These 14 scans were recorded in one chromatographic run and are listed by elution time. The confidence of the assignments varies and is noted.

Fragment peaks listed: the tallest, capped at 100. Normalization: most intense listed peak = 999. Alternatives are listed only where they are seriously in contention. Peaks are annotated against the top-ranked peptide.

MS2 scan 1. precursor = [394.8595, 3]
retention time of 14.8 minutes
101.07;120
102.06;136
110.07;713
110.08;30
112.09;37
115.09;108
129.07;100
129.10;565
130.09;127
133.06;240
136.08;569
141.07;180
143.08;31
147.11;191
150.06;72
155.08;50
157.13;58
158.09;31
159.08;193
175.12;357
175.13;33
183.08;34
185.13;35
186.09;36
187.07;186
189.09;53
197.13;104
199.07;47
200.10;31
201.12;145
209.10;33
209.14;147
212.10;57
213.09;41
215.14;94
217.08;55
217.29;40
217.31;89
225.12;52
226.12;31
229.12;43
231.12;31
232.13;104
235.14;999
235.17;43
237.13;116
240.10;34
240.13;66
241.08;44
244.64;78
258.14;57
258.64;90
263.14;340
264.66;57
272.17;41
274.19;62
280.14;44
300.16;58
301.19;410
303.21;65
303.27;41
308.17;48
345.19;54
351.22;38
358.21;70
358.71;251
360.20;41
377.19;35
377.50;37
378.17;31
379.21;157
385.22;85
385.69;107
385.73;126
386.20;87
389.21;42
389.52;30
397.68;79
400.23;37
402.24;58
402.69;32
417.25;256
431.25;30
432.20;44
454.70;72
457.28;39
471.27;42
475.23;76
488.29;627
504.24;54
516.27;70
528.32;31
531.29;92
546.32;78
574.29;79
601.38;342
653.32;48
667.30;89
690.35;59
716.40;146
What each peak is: 147.11 y1 +K, 389.21 y3 +NQ, 504.24 y4 +D, 667.30 y5 +Y, 402.69 y6^2+ +H, 237.13 b2 +HV, 308.17 b3 +A, 379.21 b4 +A, 516.27 b5 +H, 258.64 b5^2+, 397.68 b7^2+ +YD, 454.70 b8^2+ +N, 129.10 y1-H2O, 130.09 y1-NH3, 258.14 y2-NH3, 209.14 a2, 351.22 a4, 280.14 int AAH, 101.07 imm Q, 110.07 imm H, 136.08 imm Y
Best candidate: HVAAHYDNQK - 0.95

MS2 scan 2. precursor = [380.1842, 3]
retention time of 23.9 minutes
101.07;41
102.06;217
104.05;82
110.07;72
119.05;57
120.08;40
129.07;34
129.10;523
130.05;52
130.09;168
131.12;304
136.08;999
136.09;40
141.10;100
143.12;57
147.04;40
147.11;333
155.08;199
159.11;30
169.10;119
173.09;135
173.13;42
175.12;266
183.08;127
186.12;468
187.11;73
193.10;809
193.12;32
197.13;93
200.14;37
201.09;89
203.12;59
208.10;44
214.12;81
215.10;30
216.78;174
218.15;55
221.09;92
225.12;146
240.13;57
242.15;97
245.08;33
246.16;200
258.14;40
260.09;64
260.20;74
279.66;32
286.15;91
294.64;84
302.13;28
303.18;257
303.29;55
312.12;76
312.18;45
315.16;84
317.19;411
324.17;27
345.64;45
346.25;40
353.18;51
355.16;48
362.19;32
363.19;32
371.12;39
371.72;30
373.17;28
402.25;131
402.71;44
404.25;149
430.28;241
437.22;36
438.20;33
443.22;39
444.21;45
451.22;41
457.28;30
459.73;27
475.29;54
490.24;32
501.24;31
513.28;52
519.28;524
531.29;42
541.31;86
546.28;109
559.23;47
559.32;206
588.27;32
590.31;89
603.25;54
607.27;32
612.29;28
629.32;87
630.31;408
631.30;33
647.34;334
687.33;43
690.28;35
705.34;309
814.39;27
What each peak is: 147.11 y1 +K, 218.15 y2 +A, 346.25 y3 +K, 475.29 y4 +E, 590.31 y5 +D, 705.34 y6 +N[Deamidated], 353.18 y6^2+, 402.71 y7^2+ +V, 459.73 y8^2+ +N, 221.09 b2 +GY, 129.10 y1-H2O, 130.09 y1-NH3, 200.14 y2-H2O, 457.28 y4-H2O, 687.33 y6-H2O, 451.22 y8-NH3^2+, 193.10 a2, 355.16 int DEK-H2O, 373.17 int DEK, 444.21 int DEKA, 102.06 imm E, 136.08 imm Y
Best candidate: GYNVN[Deamidated]DEKAK - 0.99

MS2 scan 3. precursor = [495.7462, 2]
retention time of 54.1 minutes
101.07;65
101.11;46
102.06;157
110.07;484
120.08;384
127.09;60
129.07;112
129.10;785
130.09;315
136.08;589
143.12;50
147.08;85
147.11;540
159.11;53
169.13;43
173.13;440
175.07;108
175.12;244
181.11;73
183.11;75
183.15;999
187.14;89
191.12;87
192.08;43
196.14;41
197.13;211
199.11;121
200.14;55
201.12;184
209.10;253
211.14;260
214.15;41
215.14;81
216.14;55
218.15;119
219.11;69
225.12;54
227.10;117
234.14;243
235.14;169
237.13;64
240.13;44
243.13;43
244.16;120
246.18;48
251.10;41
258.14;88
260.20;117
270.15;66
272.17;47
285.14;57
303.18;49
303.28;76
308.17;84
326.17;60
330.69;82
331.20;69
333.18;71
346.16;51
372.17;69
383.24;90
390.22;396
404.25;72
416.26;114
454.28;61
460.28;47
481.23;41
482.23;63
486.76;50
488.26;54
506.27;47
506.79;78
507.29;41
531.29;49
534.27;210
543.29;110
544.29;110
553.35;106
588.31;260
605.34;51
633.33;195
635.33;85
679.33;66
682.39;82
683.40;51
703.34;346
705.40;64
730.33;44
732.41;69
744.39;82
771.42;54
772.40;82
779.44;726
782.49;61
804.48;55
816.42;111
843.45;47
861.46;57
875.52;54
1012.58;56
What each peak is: 175.12 y1 +R, 303.18 y3 +AG, 416.26 y4 +L, 531.29 y5 +D, 588.31 y6 +G, 703.34 y7 +D, 816.42 y8 +L, 175.07 b2 +SS, 270.15 b3-H2O, 147.08 a2
Best candidate: SSLDGDLAGR - 0.90

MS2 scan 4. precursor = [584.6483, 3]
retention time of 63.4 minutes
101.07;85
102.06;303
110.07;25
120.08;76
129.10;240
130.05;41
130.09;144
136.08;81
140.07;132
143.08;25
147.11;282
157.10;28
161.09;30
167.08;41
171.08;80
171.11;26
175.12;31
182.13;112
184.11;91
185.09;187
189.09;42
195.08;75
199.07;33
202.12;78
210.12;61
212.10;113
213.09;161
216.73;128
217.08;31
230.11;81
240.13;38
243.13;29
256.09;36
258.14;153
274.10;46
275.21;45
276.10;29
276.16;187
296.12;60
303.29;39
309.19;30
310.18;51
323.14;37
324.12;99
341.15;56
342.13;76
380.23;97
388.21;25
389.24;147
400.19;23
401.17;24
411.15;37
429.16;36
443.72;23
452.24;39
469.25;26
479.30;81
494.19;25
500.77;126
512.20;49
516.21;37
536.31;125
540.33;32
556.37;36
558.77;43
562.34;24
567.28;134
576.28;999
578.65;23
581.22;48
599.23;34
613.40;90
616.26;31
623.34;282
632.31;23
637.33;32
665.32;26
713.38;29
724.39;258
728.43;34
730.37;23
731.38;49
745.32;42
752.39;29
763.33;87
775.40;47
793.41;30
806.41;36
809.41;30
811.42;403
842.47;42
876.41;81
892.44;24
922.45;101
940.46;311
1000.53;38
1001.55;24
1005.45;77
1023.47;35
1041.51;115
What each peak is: 147.11 y1 +K, 275.21 y2 +K, 613.40 y6, 728.43 y7 +D, 842.47 y8 +N, 1000.53 y10 +GT, 500.77 y10^2+, 713.38 y15^2+, 752.39 b8, 809.41 b9 +G, 129.10 y1-H2O, 130.09 y1-NH3, 210.12 b2-H2O, 309.19 b3-H2O, 310.18 b3-NH3, 380.23 b4-H2O, 479.30 b5-H2O, 562.34 b6-H2O, 101.07 a1, 578.65 precursor-H2O^3+
Best candidate: QVVAVT[Dehydrated]GDGTNDGPALKK - 0.25 or QVVAVTGD[Dehydrated]GTNDGPALKK - 0.10 or other - 0.65

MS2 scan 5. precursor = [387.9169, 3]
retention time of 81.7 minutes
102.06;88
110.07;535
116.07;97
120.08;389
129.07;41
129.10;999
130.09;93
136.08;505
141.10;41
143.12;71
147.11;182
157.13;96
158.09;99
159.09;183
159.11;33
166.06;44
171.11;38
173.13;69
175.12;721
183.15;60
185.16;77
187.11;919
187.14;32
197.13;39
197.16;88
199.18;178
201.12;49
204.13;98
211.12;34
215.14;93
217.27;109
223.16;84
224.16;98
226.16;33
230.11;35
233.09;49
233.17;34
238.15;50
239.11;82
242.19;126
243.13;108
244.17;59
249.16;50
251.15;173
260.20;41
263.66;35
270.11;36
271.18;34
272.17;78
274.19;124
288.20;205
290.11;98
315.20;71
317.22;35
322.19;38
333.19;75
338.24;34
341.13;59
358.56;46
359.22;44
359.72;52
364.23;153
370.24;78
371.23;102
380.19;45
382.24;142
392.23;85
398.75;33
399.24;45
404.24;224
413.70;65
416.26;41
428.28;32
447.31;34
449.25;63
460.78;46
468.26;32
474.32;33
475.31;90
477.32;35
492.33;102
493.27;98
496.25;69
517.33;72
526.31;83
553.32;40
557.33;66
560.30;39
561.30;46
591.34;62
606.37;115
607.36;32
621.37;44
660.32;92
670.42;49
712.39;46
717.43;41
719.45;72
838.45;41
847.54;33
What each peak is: 187.11 y2 +PA, 315.20 y3 +K, 428.28 y4 +I, 557.33 y5 +E, 670.42 y6 +L, 404.24 y7^2+ +H, 460.78 y8^2+ +I, 517.33 y9^2+ +L, 242.19 b2 +KL, 492.33 b4 +IH, 847.54 b7 +LEI, 338.24 b3-NH3, 474.32 b4-H2O, 475.31 b4-NH3, 238.15 b4-NH3^2+, 717.43 b6-NH3, 359.22 b6-NH3^2+, 382.24 precursor-NH3^3+, 364.23 int LIH, 371.23 int EIK, 380.19 int HLE, 477.32 int LIHL, 102.06 imm E, 110.07 imm H
Best candidate: KLIHLEIKPA - 0.99

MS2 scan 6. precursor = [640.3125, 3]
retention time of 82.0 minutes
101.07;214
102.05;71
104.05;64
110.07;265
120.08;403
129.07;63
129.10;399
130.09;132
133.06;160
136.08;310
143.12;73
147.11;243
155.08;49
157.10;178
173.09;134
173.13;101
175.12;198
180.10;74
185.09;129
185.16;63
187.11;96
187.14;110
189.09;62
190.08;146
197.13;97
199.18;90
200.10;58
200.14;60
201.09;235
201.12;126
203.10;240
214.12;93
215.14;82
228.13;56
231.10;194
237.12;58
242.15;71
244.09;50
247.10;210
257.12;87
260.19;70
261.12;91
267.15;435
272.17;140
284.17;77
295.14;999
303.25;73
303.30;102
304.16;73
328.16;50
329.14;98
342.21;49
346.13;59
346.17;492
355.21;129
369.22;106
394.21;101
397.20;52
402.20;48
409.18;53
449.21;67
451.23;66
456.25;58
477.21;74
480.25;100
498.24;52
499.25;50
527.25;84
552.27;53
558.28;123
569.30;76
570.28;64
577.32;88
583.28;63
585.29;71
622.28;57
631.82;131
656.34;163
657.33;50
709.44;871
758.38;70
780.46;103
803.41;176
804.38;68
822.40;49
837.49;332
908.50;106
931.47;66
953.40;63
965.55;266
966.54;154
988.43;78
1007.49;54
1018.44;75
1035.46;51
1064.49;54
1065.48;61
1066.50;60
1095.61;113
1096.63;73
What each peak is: 147.11 y1 +K, 284.17 y2 +H, 355.21 y3 +A, 456.25 y4 +T, 585.29 y5 +E, 656.34 y6 +A, 803.41 y7 +F, 402.20 y7^2+, 931.47 y8 +Q, 231.10 b2 +TE, 346.13 b3 +D, 129.10 y1-H2O, 130.09 y1-NH3, 267.15 y2-NH3, 569.30 b5-H2O, 570.28 b5-NH3, 203.10 a2, 101.07 imm Q, 102.05 imm E, 110.07 imm H, 120.08 imm F
Best candidate: TEDLKN[Deamidated]SAQQFAETAHK - 0.65 or TEDLKNSAQQFAETAHK as its M+1 isotope - 0.20 or TEDLKNSAQ[Deamidated]QFAETAHK - 0.05

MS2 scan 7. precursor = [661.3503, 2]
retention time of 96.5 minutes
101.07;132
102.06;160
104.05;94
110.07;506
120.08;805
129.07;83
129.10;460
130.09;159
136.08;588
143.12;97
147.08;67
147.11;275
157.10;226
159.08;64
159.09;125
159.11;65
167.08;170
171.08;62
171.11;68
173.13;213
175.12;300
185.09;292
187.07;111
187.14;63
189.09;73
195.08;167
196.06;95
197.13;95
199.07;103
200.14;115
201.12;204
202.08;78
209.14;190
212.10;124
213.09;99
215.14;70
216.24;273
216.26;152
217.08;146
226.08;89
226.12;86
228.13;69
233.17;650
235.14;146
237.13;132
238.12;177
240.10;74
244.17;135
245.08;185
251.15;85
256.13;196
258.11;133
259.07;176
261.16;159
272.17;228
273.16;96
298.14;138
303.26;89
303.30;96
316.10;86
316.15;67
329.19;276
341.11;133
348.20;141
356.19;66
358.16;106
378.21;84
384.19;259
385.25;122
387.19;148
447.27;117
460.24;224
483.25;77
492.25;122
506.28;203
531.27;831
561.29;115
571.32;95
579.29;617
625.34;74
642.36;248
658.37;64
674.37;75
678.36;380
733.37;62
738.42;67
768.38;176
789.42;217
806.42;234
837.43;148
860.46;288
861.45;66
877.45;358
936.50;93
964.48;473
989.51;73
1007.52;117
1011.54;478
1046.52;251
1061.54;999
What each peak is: 175.12 y1 +R, 329.19 y3 +PG, 492.25 y4 +Y, 579.29 y5 +S, 678.36 y6 +V, 806.42 y7 +Q, 877.45 y8 +A, 964.48 y9 +S, 1061.54 y10 +P, 531.27 y10^2+, 261.16 b2 +FL, 233.17 a2, 238.12 int PSA-H2O, 256.13 int PSA, 384.19 int PSAQ, 483.25 int PSAQV, 101.07 imm Q, 120.08 imm F, 136.08 imm Y
Best candidate: FLPSAQVSYPGR - 0.99

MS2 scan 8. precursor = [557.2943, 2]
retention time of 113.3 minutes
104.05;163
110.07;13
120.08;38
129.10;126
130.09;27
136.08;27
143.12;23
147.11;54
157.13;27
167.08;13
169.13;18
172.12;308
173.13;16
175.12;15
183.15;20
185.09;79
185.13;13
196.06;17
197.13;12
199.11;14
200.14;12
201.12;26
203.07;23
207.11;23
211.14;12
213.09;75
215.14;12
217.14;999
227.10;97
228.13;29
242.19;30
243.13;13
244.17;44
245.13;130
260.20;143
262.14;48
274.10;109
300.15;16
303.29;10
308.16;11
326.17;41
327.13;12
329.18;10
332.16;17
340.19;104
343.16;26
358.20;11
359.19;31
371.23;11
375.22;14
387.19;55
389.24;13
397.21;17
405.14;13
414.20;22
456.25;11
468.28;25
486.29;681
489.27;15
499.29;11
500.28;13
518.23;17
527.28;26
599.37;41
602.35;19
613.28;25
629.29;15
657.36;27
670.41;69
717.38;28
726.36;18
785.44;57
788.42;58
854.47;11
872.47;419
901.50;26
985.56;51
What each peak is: 262.14 y2 +KD, 375.22 y3 +I, 489.27 y4 +N, 602.35 y5 +L, 717.38 y6 +D, 359.19 y6^2+, 788.42 y7 +A, 901.50 y8 +L, 213.09 b2 +DP, 326.17 b3 +L, 397.21 b4 +A, 358.20 y3-NH3, 308.16 b3-H2O, 185.09 a2
Best candidate: DPLADLNIKD - 0.90

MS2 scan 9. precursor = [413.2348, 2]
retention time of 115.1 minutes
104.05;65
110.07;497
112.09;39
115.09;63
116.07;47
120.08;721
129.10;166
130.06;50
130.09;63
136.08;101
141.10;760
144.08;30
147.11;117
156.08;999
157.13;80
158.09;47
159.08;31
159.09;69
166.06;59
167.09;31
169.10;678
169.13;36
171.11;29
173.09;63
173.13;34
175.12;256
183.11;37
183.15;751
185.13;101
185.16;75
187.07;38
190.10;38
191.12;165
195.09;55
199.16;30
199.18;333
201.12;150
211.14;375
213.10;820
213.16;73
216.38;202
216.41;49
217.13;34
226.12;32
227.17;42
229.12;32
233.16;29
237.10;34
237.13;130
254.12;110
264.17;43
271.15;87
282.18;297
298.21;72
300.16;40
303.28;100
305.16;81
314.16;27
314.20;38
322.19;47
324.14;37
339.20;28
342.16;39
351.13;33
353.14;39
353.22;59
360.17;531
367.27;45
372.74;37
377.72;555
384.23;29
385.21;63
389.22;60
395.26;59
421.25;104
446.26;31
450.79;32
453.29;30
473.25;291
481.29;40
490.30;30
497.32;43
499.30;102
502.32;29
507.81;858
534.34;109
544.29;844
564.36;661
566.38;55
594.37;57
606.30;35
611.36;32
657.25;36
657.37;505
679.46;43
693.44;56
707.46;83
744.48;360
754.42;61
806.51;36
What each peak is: 156.08 y1 +H, 213.10 y2 +G, 360.17 y3 +F, 473.25 y4 +L, 544.29 y5 +A, 657.37 y6 +L, 754.42 y7 +P, 377.72 y7^2+, 169.10 b2 +AP, 282.18 b3 +L, 353.22 b4 +A, 195.09 y2-H2O, 342.16 y3-H2O, 264.17 b3-H2O, 141.10 a2, 157.13 int LA-CO, 183.15 int PL-CO, 185.13 int LA, 211.14 int PL, 298.21 int LAL, 389.22 int ALFG, 395.26 int PLAL, 110.07 imm H, 120.08 imm F
Best candidate: APLALFGH - 0.99

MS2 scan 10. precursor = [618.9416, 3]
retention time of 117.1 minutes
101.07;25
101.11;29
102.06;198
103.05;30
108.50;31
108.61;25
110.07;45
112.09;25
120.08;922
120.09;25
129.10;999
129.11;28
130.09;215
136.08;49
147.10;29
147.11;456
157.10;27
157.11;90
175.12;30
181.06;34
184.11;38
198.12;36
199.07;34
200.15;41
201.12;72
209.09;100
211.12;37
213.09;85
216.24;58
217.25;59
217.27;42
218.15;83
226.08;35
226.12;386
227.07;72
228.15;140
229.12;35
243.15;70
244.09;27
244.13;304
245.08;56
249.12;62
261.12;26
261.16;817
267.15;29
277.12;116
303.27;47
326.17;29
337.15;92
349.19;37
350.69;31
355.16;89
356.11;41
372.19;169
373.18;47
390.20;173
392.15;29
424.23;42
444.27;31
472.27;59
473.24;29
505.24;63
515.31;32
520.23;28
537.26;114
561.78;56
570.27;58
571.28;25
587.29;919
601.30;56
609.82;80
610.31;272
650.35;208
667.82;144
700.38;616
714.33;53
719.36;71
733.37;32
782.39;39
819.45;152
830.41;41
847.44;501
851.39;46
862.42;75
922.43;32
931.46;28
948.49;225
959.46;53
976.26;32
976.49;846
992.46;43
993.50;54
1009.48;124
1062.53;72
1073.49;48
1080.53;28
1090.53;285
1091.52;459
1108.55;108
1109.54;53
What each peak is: 147.11 y1 +K, 218.15 y2 +A, 349.19 y3 +M, 714.33 y6 +NNH, 851.39 y7 +H, 922.43 y8 +A, 505.24 y9^2+ +S, 561.78 y10^2+ +L, 667.82 y12^2+ +PD, 245.08 b2 +ED, 129.10 y1-H2O, 130.09 y1-NH3, 201.12 y2-NH3, 227.07 b2-H2O, 356.11 b3-H2O, 102.06 a1, 326.17 int PDL, 392.15 int DEF, 101.11 imm K, 110.07 imm H, 120.08 imm F
Best candidate: EDEFPDLSAHNNHMAK - 0.99

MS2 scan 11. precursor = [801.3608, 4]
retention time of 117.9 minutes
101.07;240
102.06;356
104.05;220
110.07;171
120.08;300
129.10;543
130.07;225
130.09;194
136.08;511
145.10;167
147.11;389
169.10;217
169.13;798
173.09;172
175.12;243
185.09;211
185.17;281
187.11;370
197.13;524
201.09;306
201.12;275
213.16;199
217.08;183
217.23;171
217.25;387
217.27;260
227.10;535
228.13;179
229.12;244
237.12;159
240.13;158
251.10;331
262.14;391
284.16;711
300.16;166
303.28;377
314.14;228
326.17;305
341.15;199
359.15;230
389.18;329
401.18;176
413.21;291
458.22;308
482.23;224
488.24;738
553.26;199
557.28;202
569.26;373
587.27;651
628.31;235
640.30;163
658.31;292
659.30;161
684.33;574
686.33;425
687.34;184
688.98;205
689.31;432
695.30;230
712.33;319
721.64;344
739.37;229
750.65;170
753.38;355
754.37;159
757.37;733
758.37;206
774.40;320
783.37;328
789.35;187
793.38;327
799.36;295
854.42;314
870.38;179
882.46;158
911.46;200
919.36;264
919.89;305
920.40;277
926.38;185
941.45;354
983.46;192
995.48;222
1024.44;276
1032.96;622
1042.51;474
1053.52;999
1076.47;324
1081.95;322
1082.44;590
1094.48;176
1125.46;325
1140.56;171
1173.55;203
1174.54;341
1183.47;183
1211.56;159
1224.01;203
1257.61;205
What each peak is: 147.11 y1 +K, 262.14 y2 +D, 488.24 y4 +PE, 919.36 y15^2+, 1081.95 y18^2+ +PEV, 721.64 y18^3+, 1125.46 y19^2+ +S, 750.65 y19^3+, 187.11 b2 +VS, 458.22 b5 +AEA, 587.27 b6 +E, 686.33 b7 +V, 757.37 b8 +A, 854.42 b9 +P, 129.10 y1-H2O, 130.09 y1-NH3, 1183.47 y10-H3PO4, 870.38 y15-H3PO4^2+, 1024.44 y17-H2O^2+, 1032.96 y18-H3PO4^2+, 1076.47 y19-H3PO4^2+, 1174.54 y21-H3PO4^2+, 169.10 b2-H2O, 240.13 b3-H2O, 569.26 b6-H2O, 739.37 b8-H2O, 284.16 int PVS, 300.16 int AEV, 314.14 int SPE, 326.17 int PEV, 341.15 int TQE-H2O, 359.15 int TQE, 413.21 int VSPE, 101.07 imm Q, 102.06 imm E, 110.07 imm H, 1082.44 y18^2+ isotope
Best candidate: VSAEAEVAPVSPEVTQEVVEEHC[Carbamidomethyl]AS[Phospho]PEDK - 0.80 or VSAEAEVAPVSPEVT[Phospho]QEVVEEHC[Carbamidomethyl]ASPEDK - 0.05

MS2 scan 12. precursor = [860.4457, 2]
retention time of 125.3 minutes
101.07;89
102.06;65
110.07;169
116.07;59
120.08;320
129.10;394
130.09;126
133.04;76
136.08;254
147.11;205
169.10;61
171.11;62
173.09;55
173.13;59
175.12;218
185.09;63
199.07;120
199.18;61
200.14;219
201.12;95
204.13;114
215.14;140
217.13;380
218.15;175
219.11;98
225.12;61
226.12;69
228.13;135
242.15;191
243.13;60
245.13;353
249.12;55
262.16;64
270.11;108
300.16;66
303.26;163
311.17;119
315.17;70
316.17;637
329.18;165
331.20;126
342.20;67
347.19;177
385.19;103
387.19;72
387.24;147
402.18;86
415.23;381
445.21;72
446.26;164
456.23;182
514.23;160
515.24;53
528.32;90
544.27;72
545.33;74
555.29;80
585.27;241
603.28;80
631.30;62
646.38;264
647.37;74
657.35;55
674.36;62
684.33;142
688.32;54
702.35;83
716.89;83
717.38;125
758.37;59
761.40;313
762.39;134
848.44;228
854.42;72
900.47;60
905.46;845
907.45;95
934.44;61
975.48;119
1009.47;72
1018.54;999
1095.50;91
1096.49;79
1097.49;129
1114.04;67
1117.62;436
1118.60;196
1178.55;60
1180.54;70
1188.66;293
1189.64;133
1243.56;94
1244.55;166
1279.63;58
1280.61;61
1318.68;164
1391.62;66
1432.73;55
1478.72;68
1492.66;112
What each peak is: 147.11 y1 +K, 218.15 y2 +A, 347.19 y3 +E, 446.26 y4 +V, 545.33 y5 +V, 646.38 y6 +T, 761.40 y7 +N[Deamidated], 848.44 y8 +S, 905.46 y9 +G, 1018.54 y10 +I, 1117.62 y11 +V, 1188.66 y12 +A, 716.89 y14^2+ +PF, 603.28 b6, 702.35 b7 +V, 129.10 y1-H2O, 130.09 y1-NH3, 200.14 y2-H2O, 201.12 y2-NH3, 329.18 y3-H2O, 199.07 b2-H2O, 270.11 b3-H2O, 514.23 b5-H2O, 585.27 b6-H2O, 684.33 b7-H2O, 102.06 a1, 169.10 int AP, 171.11 int AV, 217.13 int PF-CO, 219.11 int FA, 245.13 int PF, 300.16 int VEA, 316.17 int APF, 415.23 int PFAV, 528.32 int PFAVI, 120.08 imm F, 717.38 y14^2+ isotope
Best candidate: ESAPFAVIGSN[Deamidated]TVVEAK - 0.99

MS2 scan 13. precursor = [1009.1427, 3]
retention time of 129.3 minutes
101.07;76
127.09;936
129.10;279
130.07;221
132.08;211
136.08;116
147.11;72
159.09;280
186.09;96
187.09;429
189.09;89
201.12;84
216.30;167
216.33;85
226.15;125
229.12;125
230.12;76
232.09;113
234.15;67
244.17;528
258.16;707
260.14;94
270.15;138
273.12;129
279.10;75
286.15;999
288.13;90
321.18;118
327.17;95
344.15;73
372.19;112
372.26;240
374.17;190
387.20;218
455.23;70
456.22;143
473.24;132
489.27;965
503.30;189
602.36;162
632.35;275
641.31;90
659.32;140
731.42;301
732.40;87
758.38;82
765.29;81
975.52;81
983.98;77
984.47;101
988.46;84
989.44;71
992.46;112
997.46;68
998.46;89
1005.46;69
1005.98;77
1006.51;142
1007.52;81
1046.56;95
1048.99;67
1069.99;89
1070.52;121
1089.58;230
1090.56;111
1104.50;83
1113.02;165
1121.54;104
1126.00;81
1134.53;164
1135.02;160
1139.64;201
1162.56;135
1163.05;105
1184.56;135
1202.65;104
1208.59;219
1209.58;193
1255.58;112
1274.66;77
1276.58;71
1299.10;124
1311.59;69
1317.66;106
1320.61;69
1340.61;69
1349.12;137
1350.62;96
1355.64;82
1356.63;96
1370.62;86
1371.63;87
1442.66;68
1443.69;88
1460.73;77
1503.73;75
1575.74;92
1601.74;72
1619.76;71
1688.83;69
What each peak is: 147.11 y1 +K, 244.17 y2 +P, 372.26 y3 +K, 503.30 y4 +M, 632.35 y5 +E, 731.42 y6 +V, 975.52 y8 +SR[Deamidated], 1089.58 y9 +N, 1202.65 y10 +I, 1317.66 y11 +D, 1503.73 y13 +AD, 1005.46 y17^2+, 1069.99 y18^2+ +E, 1134.53 y19^2+ +E, 1276.58 y22^2+ +GQV, 1370.62 y24^2+ +TS, 286.15 b2 +VW, 387.20 b3 +T, 659.32 b6 +SGQ, 758.38 b7 +V, 129.10 y1-H2O, 226.15 y2-H2O, 1601.74 y14-NH3, 1126.00 y19-NH3^2+, 1311.59 y23-NH3^2+, 456.22 b4-H2O, 641.31 b6-H2O, 998.46 b9-H2O, 258.16 a2, 273.12 int SGQ, 344.15 int DLD, 372.19 int SGQV, 374.17 int TSGQ, 473.24 int SR[Deamidated]VE, 101.07 imm Q, 136.08 imm Y, 159.09 imm W
Best candidate: VWTSGQVEEYDLDADDINSR[Deamidated]VEMKPK - 0.90

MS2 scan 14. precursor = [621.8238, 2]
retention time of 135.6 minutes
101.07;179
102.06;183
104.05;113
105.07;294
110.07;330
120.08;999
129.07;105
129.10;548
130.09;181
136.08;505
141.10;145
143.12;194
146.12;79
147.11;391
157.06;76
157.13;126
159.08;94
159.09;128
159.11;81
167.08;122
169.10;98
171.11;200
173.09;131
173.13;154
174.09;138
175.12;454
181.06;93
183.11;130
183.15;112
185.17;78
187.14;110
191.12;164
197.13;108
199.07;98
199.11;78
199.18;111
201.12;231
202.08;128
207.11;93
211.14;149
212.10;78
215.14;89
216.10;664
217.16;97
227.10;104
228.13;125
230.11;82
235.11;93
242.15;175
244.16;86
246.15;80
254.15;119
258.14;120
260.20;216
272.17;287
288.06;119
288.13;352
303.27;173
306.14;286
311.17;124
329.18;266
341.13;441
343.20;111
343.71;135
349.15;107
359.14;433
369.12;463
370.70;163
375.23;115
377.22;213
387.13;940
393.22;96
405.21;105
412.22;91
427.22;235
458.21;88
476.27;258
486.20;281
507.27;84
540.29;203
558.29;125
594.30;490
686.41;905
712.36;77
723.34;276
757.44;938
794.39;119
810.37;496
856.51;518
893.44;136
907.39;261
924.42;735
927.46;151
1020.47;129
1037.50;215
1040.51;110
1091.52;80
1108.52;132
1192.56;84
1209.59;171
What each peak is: 147.11 y1 +K, 260.20 y2 +L, 375.23 y3 +D, 476.27 y4 +T, 686.41 y6 +PI, 343.71 y6^2+, 757.44 y7 +A, 856.51 y8 +V, 288.06 b3 +C[Pyro-carbamidomethyl]GS, 387.13 b4 +V, 486.20 b5 +V, 129.10 y1-H2O, 130.09 y1-NH3, 369.12 b4-H2O, 359.14 a4, 458.21 a5, 343.20 int GSVV, 427.22 int PITD
Best candidate: C[Pyro-carbamidomethyl]GSVVAPITDLK - 0.70 or other - 0.30

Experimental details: Taxonomy: Homo sapiens. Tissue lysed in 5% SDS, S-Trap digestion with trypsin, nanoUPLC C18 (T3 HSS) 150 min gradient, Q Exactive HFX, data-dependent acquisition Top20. The digestion used trypsin. Acquired with HCD fragmentation.